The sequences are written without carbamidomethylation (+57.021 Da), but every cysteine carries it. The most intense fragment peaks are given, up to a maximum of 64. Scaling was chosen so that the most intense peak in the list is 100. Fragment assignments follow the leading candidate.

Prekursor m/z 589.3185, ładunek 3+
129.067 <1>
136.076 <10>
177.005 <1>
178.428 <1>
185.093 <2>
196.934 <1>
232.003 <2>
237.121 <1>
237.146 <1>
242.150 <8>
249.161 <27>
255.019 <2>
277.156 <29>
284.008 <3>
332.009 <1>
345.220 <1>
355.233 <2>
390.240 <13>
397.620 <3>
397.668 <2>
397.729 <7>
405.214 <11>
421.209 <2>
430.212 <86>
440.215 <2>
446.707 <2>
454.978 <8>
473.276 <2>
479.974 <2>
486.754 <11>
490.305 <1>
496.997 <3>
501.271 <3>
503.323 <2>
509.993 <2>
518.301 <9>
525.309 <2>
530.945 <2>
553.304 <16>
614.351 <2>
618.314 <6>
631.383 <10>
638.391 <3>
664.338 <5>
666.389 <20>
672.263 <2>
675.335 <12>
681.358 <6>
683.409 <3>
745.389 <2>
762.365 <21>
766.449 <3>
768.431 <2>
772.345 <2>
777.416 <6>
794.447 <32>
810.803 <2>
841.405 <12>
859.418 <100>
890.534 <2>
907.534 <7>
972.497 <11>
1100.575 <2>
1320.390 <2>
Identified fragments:
  618.314 y6
  675.335 y7
  762.365 y8
  859.418 y9
  430.212 y9^2
  972.497 y10
  486.754 y10^2
  277.156 b2
  390.240 b3
  553.304 b4
  666.389 b5
  794.447 b6
  907.534 b7
  841.405 y9-H2O
  421.209 y9-H2O^2
  777.416 b6-NH3
  249.161 a2
  525.309 a4
  638.391 a5
  766.449 a6
  185.093 int(PS)
  242.150 int(LQ)
  355.233 int(LQL)
  405.214 int(YLQ)
  440.215 int(PSGPT)
  518.301 int(LYLQ)
  136.076 Y immonium
Sequence: LYLYLQLPSGPTTGDK
Estimated confidence: 0.99
Modifications: none
Theoretical neutral mass: 1764.9298 Da
Error: +2.2 ppm
Species: Homo sapiens
Neutral mass: 1764.934 Da

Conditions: The analysed material came from Homo sapiens. Digested with trypsin. Fragmentation method: HCD.